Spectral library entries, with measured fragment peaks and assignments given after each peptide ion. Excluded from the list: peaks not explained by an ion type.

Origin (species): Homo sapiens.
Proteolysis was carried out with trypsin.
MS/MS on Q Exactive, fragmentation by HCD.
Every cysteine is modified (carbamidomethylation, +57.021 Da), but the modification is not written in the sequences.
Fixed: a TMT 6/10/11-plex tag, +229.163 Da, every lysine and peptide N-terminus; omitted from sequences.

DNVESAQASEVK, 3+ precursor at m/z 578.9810
(159.0762,16) [internal-SA],(189.0869,8) [internal-ES-CO],(199.0712,16) [internal-ES-H2O],(200.1029,15) [internal-AQ],(217.0820,11) [internal-ES],(230.1700,45) [tag ion],(269.1240,5) [internal-SAQ-H2O],(287.1348,7) [internal-SAQ],(345.1967,13) [b1+],(376.2753,100) [y1+],
(431.2443,7) [a2+],(436.7556,4) [y6-H2O++],(459.2395,56) [b2+],(475.3437,93) [y2+],(530.3133,29) [a3+],(558.3078,78) [b3+],(586.3757,9) [y3-H2O+],(604.3862,28) [y3+],(659.3563,10) [a4+],(673.4069,4) [y4-H2O+],
(687.3506,77) [b4+],(691.4181,64) [y4+],(744.4456,7) [y5-H2O+],(746.3849,8) [a5+],(756.3721,62) [b5-H2O+],(762.4553,36) [y5+],(774.3828,62) [b5+],(817.4236,13) [a6+],(827.4075,12) [b6-H2O+],(845.4193,37) [b6+],
(873.4877,5) [y6-NH3+],(890.5165,5) [y6+],(945.4856,5) [a7+],(973.4771,13) [b7+]
Match confidence: 99%